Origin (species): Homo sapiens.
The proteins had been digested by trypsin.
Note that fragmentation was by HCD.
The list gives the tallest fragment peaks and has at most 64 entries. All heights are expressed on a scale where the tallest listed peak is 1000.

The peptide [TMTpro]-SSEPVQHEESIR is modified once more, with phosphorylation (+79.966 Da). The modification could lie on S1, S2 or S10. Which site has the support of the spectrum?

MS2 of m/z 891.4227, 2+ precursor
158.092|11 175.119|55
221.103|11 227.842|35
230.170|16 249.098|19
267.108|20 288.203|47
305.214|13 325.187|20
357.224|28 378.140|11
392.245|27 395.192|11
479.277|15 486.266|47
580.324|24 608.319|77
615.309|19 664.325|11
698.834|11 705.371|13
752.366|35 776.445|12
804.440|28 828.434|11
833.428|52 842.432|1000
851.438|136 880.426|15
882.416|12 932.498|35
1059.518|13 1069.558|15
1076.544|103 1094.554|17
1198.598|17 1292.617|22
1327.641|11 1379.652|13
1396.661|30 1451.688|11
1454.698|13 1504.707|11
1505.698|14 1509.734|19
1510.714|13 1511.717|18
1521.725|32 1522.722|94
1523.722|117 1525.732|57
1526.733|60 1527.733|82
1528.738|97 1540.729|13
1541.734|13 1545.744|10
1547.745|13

Localization to S10 is in line with b3 at 608.319, b5 at 804.440 and b6 at 932.498; localization to S2 is not. Supporting ion data: b3 at 608.319, b5 at 804.440 and b6 at 932.498. Fit: S10, not S1. The modification sits at S10, so the peptide is [TMTpro]-SSEPVQHEES[Phospho]IR.

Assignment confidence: almost certain
Marked peaks:
- 842.43: p-98^2
- 1076.54: y9-98
- 608.32: b3
- 175.12: y1
- 288.20: y2
- 486.27: y4-98
- 752.37: y6-98
- 932.50: b6
- 1396.66: b10-98
- 357.22: y3-98
- 804.44: b5
- 392.25: b1
- 580.32: a3
- 1292.62: y11-98
- 325.19: internal PVQ
- 267.11: internal HE
- 615.31: y5-98
- 1509.73: b11-98
- 249.10: internal HE-18
- 1198.60: b8
- 479.28: b2
- 1069.56: b7
- 880.43: y7-98
- 305.21: cleaved tag
- 705.37: b4
- 882.42: p-18^2
- 776.45: a5
- 1327.64: b9
- 698.83: b10-98^2
- 158.09: y1-17
- 664.33: b9^2